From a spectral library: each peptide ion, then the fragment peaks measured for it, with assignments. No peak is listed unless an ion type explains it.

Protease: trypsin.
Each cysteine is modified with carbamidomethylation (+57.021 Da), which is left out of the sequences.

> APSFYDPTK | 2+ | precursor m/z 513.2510
(857.406,0.130) "y7"
(770.373,0.126) "y6"
(623.301,0.238) "y5"
(610.252,0.190) "internal PSFYD"
(605.292,0.017) "y5-H2O"
(477.732,0.345) "y8^2+"
(460.242,0.116) "y4"
(426.167,0.049) "internal FYD"
(385.192,0.021) "b4-H2O"
(345.214,1.000) "y3"
(332.162,0.028) "internal PSF"
(327.203,0.080) "y3-H2O"
(256.129,0.094) "b3"
(248.161,0.136) "y2"
(238.120,0.020) "b3-H2O"
(235.108,0.065) "internal SF"
(207.114,0.219) "internal SF-CO"
(199.108,0.074) "internal PT"
(185.092,0.160) "internal PS"
(171.113,0.032) "internal PT-CO"
(169.097,0.250) "b2"
(167.081,0.028) "internal PS-H2O"
(157.098,0.167) "internal PS-CO"
(147.113,0.294) "y1"
(141.102,0.639) "a2"
(136.076,0.068) "imm. Y"
(130.087,0.152) "y1-NH3"
(129.103,0.171) "y1-H2O"
(120.081,0.127) "imm. F"
(84.082,0.135) "imm. K-NH3"
(74.061,0.023) "imm. T"
Confidence: 99%

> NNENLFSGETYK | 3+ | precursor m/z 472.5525
(831.390,0.040) "y7"
(684.320,0.315) "y6"
(597.285,0.096) "y5"
(585.267,0.091) "b5"
(568.235,0.038) "b5-NH3"
(522.250,0.023) "y4-H2O"
(411.226,0.077) "y3"
(375.149,0.022) "internal SGET"
(358.139,0.029) "b3"
(310.176,0.081) "y2"
(244.093,0.034) "internal NE"
(229.093,0.070) "b2"
(147.113,0.249) "y1"
(136.076,0.220) "imm. Y"
(130.087,0.162) "y1-NH3"
(129.103,0.347) "y1-H2O"
(120.081,1.000) "imm. F"
(102.055,0.079) "imm. E"
Confidence: 99%

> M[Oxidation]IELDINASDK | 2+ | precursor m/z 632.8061
(1004.484,0.336) "y9"
(875.447,0.249) "y8"
(762.366,0.111) "y7"
(534.252,0.078) "y5"
(390.170,0.321) "b3"
(261.127,0.153) "b2"
(233.132,1.000) "a2"
(197.129,0.115) "b2-CH4SO"
(147.113,0.296) "y1"
(130.087,0.247) "y1-NH3"
(129.102,0.706) "y1-H2O"
Confidence: 99%

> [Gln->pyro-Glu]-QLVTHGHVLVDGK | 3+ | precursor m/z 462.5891
(855.451,0.131) "b8"
(827.452,0.047) "a8"
(824.465,0.161) "y8"
(767.438,0.027) "y7"
(756.376,0.390) "b7"
(728.383,0.177) "a7"
(630.382,0.103) "y6"
(619.319,0.062) "b6"
(591.815,0.059) "b11^2+"
(562.298,0.058) "b5"
(534.304,0.029) "b10^2+"
(531.788,0.131) "y10^2+"
(531.314,0.354) "y5"
(513.303,0.024) "y5-H2O"
(484.770,0.093) "b9^2+"
(481.264,0.174) "y9^2+"
(433.194,0.079) "internal THGH"
(431.214,0.031) "internal HGHV"
(428.225,0.182) "b8^2+"
(418.229,0.280) "y4"
(412.732,0.054) "y8^2+"
(387.885,0.029) "y11^3+"
(378.692,0.195) "b7^2+"
(328.188,0.025) "internal LVD"
(324.191,0.065) "b3"
(319.161,0.351) "y3"
(301.151,0.065) "y3-H2O"
(296.198,0.054) "a3"
(296.135,0.051) "internal THG"
(294.158,0.104) "internal GHV"
(239.113,0.182) "internal TH"
(213.160,0.076) "internal LV"
(211.119,0.025) "internal TH-CO"
(204.134,1.000) "y2"
(201.124,0.082) "internal VT"
(197.128,0.315) "a2"
(195.088,0.216) "internal HG"
(187.108,0.076) "y2-NH3"
(186.123,0.177) "y2-H2O"
(185.165,0.144) "internal LV-CO"
(173.129,0.030) "internal VT-CO"
(167.092,0.091) "internal HG-CO"
(147.113,0.143) "y1"
(130.086,0.175) "y1-NH3"
(129.103,0.482) "y1-H2O"
(110.072,0.313) "imm. H"
Confidence: 99%

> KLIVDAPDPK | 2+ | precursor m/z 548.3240
(854.465,0.077) "y8"
(852.477,0.095) "b8"
(456.240,0.063) "y4"
(355.270,0.059) "b3"
(244.166,1.000) "y2"
(242.186,0.050) "b2"
(226.156,0.073) "y2-H2O"
(147.113,0.109) "y1"
(130.086,0.086) "y1-NH3"
(129.102,0.730) "y1-H2O"
(86.097,0.918) "imm. L/I"
(84.081,0.747) "imm. K-NH3"
Confidence: 99%